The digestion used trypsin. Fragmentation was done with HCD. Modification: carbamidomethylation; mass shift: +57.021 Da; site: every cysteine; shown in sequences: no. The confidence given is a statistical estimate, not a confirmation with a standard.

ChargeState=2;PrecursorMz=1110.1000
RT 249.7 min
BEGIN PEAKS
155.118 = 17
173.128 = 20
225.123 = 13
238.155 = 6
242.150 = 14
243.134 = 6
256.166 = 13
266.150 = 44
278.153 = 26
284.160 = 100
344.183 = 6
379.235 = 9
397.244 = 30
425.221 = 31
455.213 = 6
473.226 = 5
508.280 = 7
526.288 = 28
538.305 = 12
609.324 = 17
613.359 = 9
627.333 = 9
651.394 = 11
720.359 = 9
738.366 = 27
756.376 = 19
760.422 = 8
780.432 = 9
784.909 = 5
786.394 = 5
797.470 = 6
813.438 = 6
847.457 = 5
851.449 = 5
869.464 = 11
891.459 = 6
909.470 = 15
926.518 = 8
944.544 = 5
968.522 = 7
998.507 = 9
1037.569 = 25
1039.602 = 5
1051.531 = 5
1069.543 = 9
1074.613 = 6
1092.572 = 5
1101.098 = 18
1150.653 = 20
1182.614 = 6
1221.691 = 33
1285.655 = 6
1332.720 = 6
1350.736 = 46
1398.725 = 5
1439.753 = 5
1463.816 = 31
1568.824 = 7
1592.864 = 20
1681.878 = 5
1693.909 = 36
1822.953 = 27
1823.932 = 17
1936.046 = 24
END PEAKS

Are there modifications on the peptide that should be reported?
Yes, specifically acetylation on the N-terminus.

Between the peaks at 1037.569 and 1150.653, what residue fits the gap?
Gap 113.084: leucine or isoleucine (L/I), residue mass 113.084.

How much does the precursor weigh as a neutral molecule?
Multiplying (m/z − 1.00728) by 2 gives a neutral mass of 2218.185 Da.

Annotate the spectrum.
{"b2": 284.160, "y11": 1350.736, "b2-H2O": 266.150, "y14": 1693.909, "y10": 1221.691, "y12": 1463.816, "y3": 425.221, "b3": 397.244, "b4": 526.288, "y15": 1822.953, "b6-H2O": 738.366, "y2": 278.153, "y8": 1037.569, "y16": 1936.046, "y9": 1150.653, "y13": 1592.864, "b6": 756.376, "prec-H2O^2": 1101.098, "b5-H2O": 609.324, "y7": 909.470, "internal QL": 242.150, "internal LE-H2O": 225.123, "a2": 256.166, "y4": 538.305, "y5": 651.394, "b7": 869.464, "b5": 627.333, "b8": 998.507, "y6": 780.432, "b9": 1069.543, "b3-H2O": 379.235, "y16^2": 968.522, "b4-H2O": 508.280, "y7-H2O": 891.459, "b10": 1182.614, "y11-H2O": 1332.720, "internal LET": 344.183, "internal LE": 243.134, "b13^2": 784.909, "y14^2": 847.457, "internal LETE": 473.226, "b7-H2O": 851.449, "b14": 1681.878, "b9-H2O": 1051.531, "b12": 1439.753}

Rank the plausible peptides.
[Acetyl]-LQLETEIEALKEELLFMK
Match probability: 99%

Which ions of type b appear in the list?
b2, b3, b4, b5, b6, b7, b8, b9, b10, b12, b13 and b14.